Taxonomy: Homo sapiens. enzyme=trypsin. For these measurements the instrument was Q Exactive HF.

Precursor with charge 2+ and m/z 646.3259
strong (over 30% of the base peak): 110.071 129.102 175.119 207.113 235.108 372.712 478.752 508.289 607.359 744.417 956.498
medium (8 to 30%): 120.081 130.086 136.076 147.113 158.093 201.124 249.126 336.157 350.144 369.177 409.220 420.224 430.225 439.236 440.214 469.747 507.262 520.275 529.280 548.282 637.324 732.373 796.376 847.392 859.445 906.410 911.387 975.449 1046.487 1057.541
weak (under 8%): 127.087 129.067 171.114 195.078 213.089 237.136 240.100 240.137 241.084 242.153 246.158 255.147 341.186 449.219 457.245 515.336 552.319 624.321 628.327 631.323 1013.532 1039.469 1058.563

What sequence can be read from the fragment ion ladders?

Precursor neutral mass is 1290.637 Da (m/z 646.3259, charge state 2+).

We read the y series from the C-terminus, starting from water plus a proton (19.018):
y1 175.119: +156.101 = R
y2 246.158: +71.039 = A
y3 409.220: +163.062 = Y
y4 508.289: +99.069 = V
y5 607.359: +99.070 = V
y6 744.417: +137.058 = H
y7 859.445: +115.028 = D
y8 956.498: +97.053 = P
y9 1057.541: +101.043 = T
From: last y ion; to: whole peptide (MH+); difference: 234.10 = a gap consistent with A + Y, or F + S, or H + P

In the b series, reading runs from the N-terminus and begins at a proton (1.007):
b2 235.108: +234.101 = a gap consistent with A + Y, or F + S, or H + P
b3 336.157: +101.049 = T

That gives <gap 234.101>TPDHVVYAR; these steps do not settle the rest.

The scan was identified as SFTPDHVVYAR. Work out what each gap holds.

Gap 234.101 -> SF (234.100)
The whole peptide comes to 1290.636 Da, against 1290.637 measured.

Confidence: 0.99
Interpreted peaks: 175.119 y1, 246.158 y2, 409.220 y3, 508.289 y4, 607.359 y5, 744.417 y6, 372.712 y6++, 859.445 y7, 430.225 y7++, 956.498 y8, 478.752 y8++, 1057.541 y9, 529.280 y9++, 235.108 b2, 336.157 b3, 158.093 y1-NH3, 469.747 y8-H2O++, 520.275 y9-H2O++, 207.113 a2, 637.324 precursor-H2O++, 213.089 PD internal, 237.136 HV internal, 249.126 FT internal, 548.282 PDHVV internal, 110.071 H immonium, 120.081 F immonium, 136.076 Y immonium